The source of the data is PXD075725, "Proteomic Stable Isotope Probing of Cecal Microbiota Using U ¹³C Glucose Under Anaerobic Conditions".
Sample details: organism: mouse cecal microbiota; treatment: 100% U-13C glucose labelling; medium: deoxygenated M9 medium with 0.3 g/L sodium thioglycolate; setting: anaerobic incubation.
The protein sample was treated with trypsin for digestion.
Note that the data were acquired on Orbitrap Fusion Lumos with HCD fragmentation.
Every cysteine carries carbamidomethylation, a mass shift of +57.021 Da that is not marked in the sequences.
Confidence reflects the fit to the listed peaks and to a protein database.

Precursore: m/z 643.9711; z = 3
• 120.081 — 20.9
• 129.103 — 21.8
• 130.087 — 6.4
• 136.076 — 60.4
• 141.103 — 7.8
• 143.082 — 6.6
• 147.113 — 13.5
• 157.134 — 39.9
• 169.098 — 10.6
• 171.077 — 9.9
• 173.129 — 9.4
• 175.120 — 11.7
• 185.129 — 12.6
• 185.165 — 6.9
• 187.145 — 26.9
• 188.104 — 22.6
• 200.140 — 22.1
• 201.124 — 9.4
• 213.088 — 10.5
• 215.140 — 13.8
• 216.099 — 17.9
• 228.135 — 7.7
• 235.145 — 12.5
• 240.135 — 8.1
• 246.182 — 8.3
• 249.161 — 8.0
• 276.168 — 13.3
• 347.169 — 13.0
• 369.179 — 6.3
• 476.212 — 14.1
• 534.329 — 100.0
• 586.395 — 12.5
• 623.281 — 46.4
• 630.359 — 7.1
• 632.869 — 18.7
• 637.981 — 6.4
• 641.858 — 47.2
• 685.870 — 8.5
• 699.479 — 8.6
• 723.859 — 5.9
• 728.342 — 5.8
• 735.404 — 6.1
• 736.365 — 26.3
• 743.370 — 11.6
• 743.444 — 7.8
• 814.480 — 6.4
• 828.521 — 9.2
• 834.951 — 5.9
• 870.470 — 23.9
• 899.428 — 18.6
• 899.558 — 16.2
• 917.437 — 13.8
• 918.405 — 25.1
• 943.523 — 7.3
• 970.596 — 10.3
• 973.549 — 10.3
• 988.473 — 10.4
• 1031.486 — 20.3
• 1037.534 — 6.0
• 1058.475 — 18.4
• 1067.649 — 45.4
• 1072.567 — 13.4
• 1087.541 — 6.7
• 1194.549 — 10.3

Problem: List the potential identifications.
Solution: KTNMQEADIYLFEGDR
How sure: confident
Other contenders: none

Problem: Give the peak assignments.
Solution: immonium F (120.081); immonium Y (136.076); y1 (175.120); y3 (347.169); y4 (476.212); y5 (623.281); y12++ (728.342); y6 (736.365); y7 (899.428); b8 (918.405); b9 (1031.486); b10 (1194.549)

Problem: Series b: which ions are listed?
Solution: b8, b9 and b10.

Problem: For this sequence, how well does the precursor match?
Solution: m/z (calc) = 643.9719; error = -1.2 ppm.

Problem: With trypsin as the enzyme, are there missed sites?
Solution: Yes, 1; the enzyme did not cut after K1.